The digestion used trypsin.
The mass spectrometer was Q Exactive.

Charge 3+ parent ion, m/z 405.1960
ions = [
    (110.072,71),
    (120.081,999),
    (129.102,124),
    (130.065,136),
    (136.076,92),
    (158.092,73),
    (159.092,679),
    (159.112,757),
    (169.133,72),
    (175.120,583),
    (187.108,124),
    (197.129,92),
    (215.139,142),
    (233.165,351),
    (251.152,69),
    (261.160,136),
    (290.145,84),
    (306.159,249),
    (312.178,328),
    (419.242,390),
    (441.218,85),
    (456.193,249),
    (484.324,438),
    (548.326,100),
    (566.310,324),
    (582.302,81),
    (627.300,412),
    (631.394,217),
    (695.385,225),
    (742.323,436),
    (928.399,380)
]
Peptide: VSVWDWEHR
Estimated probability: 0.99
Calculated mass: 1212.5676 Da | Explained intensity: 49% | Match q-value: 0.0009 | Measured neutral mass: 1212.566 Da | Residues whose order the peaks leave open: V1-S2
Peak annotations:
110.072 → imm(H)
158.092 → y1-NH3
159.092 → imm(W)
159.112 → a2
175.120 → y1
187.108 → b2
312.178 → y2
441.218 → y3
456.193 → y6-NH3²⁺
627.300 → y4
742.323 → y5
928.399 → y6